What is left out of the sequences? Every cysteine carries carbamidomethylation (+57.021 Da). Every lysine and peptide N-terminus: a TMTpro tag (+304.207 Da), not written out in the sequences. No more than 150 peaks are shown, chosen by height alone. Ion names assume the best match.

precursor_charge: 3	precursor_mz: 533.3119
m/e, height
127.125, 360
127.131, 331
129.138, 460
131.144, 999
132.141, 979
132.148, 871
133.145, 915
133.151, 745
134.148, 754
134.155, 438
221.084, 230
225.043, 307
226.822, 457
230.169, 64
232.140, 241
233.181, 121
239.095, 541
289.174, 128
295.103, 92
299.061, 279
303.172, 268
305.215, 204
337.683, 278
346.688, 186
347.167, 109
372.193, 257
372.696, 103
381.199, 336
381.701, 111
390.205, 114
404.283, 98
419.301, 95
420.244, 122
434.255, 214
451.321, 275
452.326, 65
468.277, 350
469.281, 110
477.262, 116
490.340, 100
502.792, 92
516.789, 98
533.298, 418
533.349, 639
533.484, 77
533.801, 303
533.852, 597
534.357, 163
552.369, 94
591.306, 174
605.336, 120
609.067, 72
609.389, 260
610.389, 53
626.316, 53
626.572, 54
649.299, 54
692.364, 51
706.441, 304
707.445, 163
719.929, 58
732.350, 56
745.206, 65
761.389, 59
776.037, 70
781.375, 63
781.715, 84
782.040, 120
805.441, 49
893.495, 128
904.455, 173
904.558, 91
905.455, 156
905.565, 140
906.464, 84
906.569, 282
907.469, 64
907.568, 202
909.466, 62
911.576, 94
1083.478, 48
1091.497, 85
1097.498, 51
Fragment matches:
y1	451.321
y2	552.369
y3	609.389
y4	706.441
b1	468.277
b2	605.336
b2++	303.172
b3	692.364
b3++	346.688
b4++	390.205
y2-H2O	534.357
b3-H2O++	337.683
b4-H2O	761.389
b4-H2O++	381.199
whole tag	305.215
reporter ion	127.125
reporter ion	127.131
reporter ion	129.138
reporter ion	131.144
reporter ion	132.141
reporter ion	132.148
reporter ion	133.145
reporter ion	133.151
reporter ion	134.148
reporter ion	134.155
b4-H2O++ isotope	381.701
y1 isotope	452.326
b1 isotope	469.281
y3 isotope	610.389
y4 isotope	707.445
Possible sequences:
* YHSSLPGTK [99%]
Elemental formula: C60[13C]14H118N14[15N]4O20; Matched intensity: 55%; Source protein: Xanthine dehydrogenase (xdhA, Q6MJY3); Taxon: Bdellovibrio bacteriovorus; Observed mass: 1596.914 Da

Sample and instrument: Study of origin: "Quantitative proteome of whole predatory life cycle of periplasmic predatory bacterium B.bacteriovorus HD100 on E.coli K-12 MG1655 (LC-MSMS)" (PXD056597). Sampled organism(s): Bdellovibrio bacteriovorus HD100. Proteins were cut into peptides with trypsin. Instrument | Orbitrap Fusion Lumos.